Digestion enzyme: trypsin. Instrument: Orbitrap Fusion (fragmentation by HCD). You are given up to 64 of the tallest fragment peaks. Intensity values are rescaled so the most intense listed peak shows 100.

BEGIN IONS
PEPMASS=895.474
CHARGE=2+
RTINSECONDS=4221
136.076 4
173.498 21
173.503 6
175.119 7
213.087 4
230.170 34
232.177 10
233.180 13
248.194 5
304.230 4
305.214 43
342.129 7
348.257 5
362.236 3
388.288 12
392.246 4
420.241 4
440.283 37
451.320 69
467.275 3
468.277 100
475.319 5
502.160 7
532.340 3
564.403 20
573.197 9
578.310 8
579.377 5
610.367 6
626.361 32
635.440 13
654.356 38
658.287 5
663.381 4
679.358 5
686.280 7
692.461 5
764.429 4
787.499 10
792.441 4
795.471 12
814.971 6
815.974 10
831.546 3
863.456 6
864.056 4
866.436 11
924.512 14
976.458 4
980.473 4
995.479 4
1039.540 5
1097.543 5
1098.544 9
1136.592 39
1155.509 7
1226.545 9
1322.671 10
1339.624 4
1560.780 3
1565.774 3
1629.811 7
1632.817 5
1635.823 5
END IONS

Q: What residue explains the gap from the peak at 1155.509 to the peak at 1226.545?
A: Spacing 71.036 -> alanine (A), residue mass 71.037.

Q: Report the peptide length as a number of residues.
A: Its length is 9 residues.

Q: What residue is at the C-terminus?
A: The residue is lysine (K).

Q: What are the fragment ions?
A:
| m/z | ion |
|---|---|
| 451.320 | y1 |
| 564.403 | y2 |
| 635.440 | y3 |
| 795.471 | y4 |
| 924.512 | y5 |
| 1039.540 | y6 |
| 1136.592 | y7 |
| 1322.671 | y8 |
| 468.277 | b1 |
| 654.356 | b2 |
| 866.436 | b4 |
| 995.479 | b5 |
| 1155.509 | b6 |
| 1226.545 | b7 |
| 1339.624 | b8 |
| 440.283 | a1 |
| 626.361 | a2 |
| 213.087 | internal PD |
| 342.129 | internal PDE |
| 502.160 | internal PDEC(+57.02) |
| 573.197 | internal PDEC(+57.02)A |
| 686.280 | internal PDEC(+57.02)AL |
| 136.076 | imm Y |
| 305.214 | whole tag |

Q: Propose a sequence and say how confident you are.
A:
1. (+304.21)-YWPDEC(+57.02)ALK(+304.21) (99%)